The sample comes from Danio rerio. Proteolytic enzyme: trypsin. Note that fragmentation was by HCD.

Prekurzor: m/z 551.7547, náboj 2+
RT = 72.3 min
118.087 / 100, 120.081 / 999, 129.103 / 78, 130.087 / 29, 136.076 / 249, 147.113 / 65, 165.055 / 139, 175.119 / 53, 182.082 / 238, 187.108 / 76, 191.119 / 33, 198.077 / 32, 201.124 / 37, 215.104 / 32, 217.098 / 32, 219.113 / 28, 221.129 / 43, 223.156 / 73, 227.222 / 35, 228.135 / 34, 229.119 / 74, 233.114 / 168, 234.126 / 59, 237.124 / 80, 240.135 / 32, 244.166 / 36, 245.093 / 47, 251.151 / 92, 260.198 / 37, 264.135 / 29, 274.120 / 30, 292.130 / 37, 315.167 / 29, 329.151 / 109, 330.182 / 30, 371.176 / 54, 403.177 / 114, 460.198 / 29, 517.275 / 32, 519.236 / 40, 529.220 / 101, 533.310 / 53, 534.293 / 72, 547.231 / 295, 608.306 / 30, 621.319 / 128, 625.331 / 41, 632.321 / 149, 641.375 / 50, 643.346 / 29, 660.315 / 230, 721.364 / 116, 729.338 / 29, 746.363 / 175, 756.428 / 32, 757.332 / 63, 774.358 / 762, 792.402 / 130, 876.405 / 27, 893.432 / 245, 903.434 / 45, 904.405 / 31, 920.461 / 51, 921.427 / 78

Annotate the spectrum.
immonium F = 120.081, immonium Y = 136.076, y1 = 182.082, int. SL = 201.124, int. LN = 228.135, b5^2 = 274.120, int. SLN = 315.167, y2 = 329.151, b3 = 403.177, b4 = 460.198, a5 = 519.236, b5-H2O = 529.220, b5 = 547.231, a6 = 632.321, b6 = 660.315, a7 = 746.363, b7-NH3 = 757.332, b7 = 774.358, a8 = 893.432, b8-NH3 = 904.405, b8 = 921.427

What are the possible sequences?
RMDGSLNFY - almost certain

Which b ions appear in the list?
b3, b4, b5, b6, b7 and b8.

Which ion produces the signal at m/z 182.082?
The signal at m/z 182.082 corresponds to y1, namely the last residue (Y), charge 1+.

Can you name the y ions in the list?
y1 and y2.

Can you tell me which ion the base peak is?
Peak at m/z 120.081, assigned immonium F: the immonium ion of phenylalanine.